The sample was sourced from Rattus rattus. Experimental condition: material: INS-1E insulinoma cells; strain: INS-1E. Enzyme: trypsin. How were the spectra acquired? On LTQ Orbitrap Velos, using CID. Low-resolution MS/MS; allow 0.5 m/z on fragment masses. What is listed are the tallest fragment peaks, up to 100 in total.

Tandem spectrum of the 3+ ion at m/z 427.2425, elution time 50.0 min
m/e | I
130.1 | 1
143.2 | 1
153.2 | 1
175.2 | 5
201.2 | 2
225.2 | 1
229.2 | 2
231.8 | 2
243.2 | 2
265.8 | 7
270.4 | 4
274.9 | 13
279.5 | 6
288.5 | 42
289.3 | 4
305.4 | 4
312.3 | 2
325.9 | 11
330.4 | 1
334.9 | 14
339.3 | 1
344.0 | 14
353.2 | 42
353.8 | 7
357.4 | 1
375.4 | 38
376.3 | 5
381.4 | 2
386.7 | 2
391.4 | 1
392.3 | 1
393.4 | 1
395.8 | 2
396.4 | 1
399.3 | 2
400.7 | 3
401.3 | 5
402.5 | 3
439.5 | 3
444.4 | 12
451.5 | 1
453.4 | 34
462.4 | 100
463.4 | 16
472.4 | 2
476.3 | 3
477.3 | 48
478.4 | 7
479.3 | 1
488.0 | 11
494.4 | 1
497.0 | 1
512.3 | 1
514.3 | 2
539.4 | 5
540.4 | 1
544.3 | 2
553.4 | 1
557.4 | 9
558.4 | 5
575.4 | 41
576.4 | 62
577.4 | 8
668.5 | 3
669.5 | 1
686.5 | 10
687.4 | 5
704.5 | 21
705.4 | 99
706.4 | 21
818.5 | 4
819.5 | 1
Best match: [iTRAQ8plex]-N[Deamidated]GVELSSLR
Chance of being right: 0.95
Modifications: an iTRAQ 8-plex tag on the N-terminus and deamidation on N1
Calculated mass: 1278.7086 Da
Mass error: -2.3 ppm
Explained intensity: 80%
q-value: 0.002
Protein match: GRIP1-associated protein 1 (Gripap1, Q9JHZ4)
Interpreted peaks:
y1: 175.2
y3: 375.4
y4: 462.4
y4^2: 231.8
y5: 575.4
y5^2: 288.5
y6: 704.5
b2: 477.3
b3: 576.4
b4: 705.4
b5: 818.5
b6^2: 453.4
y5-18: 557.4
y6-18: 686.5
b7-18^2: 488.0
b4^2 or y6^2: 353.2
b6-18^2 or y4-18: 444.4
y3 iso1: 376.3
y4 iso1: 463.4
b2 iso1: 478.4
b3 iso1: 577.4
b4 iso1: 706.4
b5 iso1: 819.5